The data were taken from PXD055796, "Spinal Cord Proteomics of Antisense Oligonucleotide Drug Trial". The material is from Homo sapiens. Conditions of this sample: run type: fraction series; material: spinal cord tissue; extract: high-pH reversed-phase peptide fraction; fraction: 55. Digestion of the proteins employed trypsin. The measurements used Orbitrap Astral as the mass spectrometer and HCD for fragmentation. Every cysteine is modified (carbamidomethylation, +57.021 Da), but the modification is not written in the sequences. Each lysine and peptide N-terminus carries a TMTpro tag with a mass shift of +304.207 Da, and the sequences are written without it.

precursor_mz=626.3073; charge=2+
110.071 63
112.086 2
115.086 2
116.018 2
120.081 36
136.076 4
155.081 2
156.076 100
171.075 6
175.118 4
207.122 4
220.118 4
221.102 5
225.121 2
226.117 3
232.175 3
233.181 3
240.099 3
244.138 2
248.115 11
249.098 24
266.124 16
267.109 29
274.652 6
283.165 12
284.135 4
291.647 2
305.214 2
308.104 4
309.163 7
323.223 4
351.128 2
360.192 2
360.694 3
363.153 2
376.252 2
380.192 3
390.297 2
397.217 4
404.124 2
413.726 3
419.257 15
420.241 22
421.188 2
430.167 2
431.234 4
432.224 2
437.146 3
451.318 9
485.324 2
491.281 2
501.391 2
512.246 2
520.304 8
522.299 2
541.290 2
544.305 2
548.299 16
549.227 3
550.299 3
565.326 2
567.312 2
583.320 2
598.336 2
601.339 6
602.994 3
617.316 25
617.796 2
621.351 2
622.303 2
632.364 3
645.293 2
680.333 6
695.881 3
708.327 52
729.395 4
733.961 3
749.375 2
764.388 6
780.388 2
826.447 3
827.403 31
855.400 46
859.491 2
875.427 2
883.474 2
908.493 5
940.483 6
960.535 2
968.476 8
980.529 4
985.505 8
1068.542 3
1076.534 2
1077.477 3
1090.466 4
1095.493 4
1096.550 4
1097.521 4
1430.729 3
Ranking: {"NECFLQH": "98%"}
Precursor mass error: -3.0 ppm
Explained intensity: 60%
Backbone bonds with an ion: 6 of 6
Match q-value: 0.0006
Protein match: Albumin (ALB, P02768)
Protein positions: 123-129
Species: Homo sapiens
Precursor neutral mass: 1250.600 Da
Specificity: one end was not made by the enzyme
Order not fixed by the main ion series: none
Explained peaks:
m/z 156.076: y1
m/z 284.135: y2
m/z 397.217: y3
m/z 419.257: b1
m/z 548.299: b2
m/z 708.327: b3
m/z 855.400: b4
m/z 968.476: b5
m/z 1096.550: b6
m/z 266.124: y2-18
m/z 267.109: y2-17
m/z 380.192: y3-17
m/z 520.304: a2
m/z 680.333: a3
m/z 827.403: a4
m/z 940.483: a5
m/z 1068.542: a6
m/z 617.796: precursor-17^2
m/z 308.104: internal CF
m/z 421.188: internal CFL
m/z 437.146: internal ECF
m/z 110.071: H immonium
m/z 120.081: F immonium
m/z 305.214: cleaved tag